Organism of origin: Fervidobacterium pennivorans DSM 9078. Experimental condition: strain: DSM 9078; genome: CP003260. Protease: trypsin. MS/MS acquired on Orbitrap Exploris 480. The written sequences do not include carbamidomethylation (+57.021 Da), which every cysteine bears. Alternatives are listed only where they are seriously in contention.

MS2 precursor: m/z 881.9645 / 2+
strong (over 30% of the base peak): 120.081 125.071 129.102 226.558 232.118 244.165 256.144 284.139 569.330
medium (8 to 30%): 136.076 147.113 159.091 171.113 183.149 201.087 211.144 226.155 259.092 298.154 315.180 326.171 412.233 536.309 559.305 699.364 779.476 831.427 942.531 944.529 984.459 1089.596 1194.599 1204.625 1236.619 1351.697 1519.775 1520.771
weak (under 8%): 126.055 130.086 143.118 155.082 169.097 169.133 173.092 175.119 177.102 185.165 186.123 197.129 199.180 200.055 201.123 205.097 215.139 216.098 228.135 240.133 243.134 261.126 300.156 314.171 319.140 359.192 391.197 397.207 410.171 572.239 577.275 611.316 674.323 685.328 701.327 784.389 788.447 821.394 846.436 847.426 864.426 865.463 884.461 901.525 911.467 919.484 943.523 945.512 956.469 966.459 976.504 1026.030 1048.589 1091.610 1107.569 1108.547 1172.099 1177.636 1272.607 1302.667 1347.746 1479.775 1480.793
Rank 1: PWKFDFYPLPLDPK
Certainty: confident, 99%
Calculated mass: 1761.9130 Da
Explained intensity: 58%
Cleavages seen: 10 of 13
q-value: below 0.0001
Source protein: ABC-type sugar transport system, periplasmic component (Ferpe_0452, H9UAP9)
Protein positions: 281-294
Organism: Fervidobacterium pennivorans
Measured neutral mass: 1761.914 Da
Order not fixed by the main ion series: P1-W2, P8-L9, P10-L11
Peak annotations: 147.113 [y1]; 244.165 [y2]; 359.192 [y3]; 569.330 [y5]; 779.476 [y7]; 942.531 [y8]; 1089.596 [y9]; 1204.625 [y10]; 1351.697 [y11]; 1479.775 [y12]; 284.139 [b2]; 412.233 [b3]; 559.305 [b4]; 674.323 [b5]; 821.394 [b6]; 984.459 [b7]; 1194.599 [b9]; 1519.775 [b12]; 129.102 [y1-H2O]; 130.086 [y1-NH3]; 226.155 [y2-H2O]; 966.459 [b7-H2O]; 256.144 [a2]; 956.469 [a7]; 183.149 [PL-CO internal]; 211.144 [PL internal]; 261.126 [YP internal]; 315.180 [WK internal]; 326.171 [PLD internal]; 391.197 [KFD internal]; 410.171 [FDF internal]; 536.309 [PLPLD internal]; 577.275 [WKFD internal]; 120.081 [immonium F]; 136.076 [immonium Y]; 159.091 [immonium W]; 1520.771 [b12 isotope]